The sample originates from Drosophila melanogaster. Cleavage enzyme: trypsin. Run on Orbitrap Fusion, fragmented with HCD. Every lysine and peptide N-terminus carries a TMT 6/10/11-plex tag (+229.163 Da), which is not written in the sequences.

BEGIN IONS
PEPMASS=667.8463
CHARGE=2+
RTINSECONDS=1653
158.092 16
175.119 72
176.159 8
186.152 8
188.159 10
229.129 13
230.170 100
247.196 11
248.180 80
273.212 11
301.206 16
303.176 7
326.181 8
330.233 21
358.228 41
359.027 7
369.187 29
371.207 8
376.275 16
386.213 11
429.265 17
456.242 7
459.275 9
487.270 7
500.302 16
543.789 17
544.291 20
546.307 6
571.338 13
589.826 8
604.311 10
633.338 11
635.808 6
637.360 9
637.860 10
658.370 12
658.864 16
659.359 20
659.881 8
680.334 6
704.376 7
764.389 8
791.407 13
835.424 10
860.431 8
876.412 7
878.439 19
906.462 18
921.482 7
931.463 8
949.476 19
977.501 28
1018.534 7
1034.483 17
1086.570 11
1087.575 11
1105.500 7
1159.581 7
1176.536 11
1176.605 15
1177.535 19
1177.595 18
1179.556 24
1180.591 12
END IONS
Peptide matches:
1. AGTSSASSAPGGR 99%
Molecular formula: C50[13C]4H92N17[15N]O21
Calculated monoisotopic mass: 1333.6789 Da
Mass error: -0.6 ppm
Share of listed intensity explained: 43%
Bond coverage: 10 of 12
Protein match: Sarcomere length short, isoform B (sals, Q9VGN4)
Taxon: Drosophila melanogaster
Fragment annotation:
* 175.119 = y1+
* 386.213 = y4+
* 876.412 = y10+
* 1034.483 = y12+
* 301.206 = b1+
* 358.228 = b2+
* 459.275 = b3+
* 546.307 = b4+
* 633.338 = b5+
* 704.376 = b6+
* 791.407 = b7+
* 878.439 = b8+
* 949.476 = b9+
* 158.092 = y1-NH3+
* 369.187 = y4-NH3+
* 860.431 = b8-H2O+
* 931.463 = b9-H2O+
* 273.212 = a1+
* 330.233 = a2+
* 921.482 = a9+
* 230.170 = cleaved tag